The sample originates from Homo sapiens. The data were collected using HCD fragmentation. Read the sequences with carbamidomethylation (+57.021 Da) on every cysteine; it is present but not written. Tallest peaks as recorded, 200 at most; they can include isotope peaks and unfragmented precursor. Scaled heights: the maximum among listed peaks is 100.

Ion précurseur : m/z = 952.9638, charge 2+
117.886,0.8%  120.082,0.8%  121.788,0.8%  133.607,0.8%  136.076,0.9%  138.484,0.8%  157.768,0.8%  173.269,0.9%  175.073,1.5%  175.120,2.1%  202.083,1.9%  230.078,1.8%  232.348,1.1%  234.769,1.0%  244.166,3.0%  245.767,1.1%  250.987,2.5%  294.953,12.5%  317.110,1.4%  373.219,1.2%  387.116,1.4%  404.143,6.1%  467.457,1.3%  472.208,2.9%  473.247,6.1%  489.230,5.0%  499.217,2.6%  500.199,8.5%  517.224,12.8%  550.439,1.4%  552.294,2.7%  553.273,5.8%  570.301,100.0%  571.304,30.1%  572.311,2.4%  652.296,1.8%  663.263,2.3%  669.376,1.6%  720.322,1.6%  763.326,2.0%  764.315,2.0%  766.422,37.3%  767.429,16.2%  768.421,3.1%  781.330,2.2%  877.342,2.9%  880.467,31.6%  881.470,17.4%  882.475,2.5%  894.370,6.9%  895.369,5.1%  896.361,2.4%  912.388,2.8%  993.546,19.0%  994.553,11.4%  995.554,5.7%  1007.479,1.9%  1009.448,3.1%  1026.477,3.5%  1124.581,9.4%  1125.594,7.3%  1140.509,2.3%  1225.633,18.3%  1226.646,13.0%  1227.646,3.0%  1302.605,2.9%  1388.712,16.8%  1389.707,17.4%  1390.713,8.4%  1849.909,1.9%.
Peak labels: y1 = 175.120, y5 = 473.247, y6 = 570.301, y7 = 669.376, y8 = 766.422, y9 = 880.467, y10 = 993.546, y11 = 1124.581, y12 = 1225.633, y13 = 1388.712, b2 = 175.073, b4 = 404.143, b5 = 517.224, b7 = 781.330, b8 = 912.388, y6-H2O = 552.294, y6-NH3 = 553.273, b4-NH3 = 387.116, b5-H2O = 499.217, b5-NH3 = 500.199, b6-NH3 = 663.263, b7-H2O = 763.326, b7-NH3 = 764.315, b8-H2O = 894.370, a5 = 489.230, int. GGS = 202.083, int. DN = 230.078, int. SDN = 317.110, Imm-Y = 136.076, y6 isotope = 571.304, y6 2nd isotope = 572.311, y8 isotope = 767.429, y9 isotope = 881.470, y9 2nd isotope = 882.475, b8-H2O isotope = 895.369, y10 isotope = 994.553, y10 2nd isotope = 995.554, y11 isotope = 1125.594, y12 isotope = 1226.646, y12 2nd isotope = 1227.646, y13 isotope = 1389.707, y13 2nd isotope = 1390.713
Putative peptide: SSDNIYTMINPVPPGGSR (high, 99%)
Formula: C81H129N23O28S; Theoretical neutral mass: 1903.9098 Da; Precursor mass error: +1.7 ppm; Explained intensity: 88%; Observed mass: 1903.913 Da; Order not fixed by the main ion series: D3-N4, P14-S17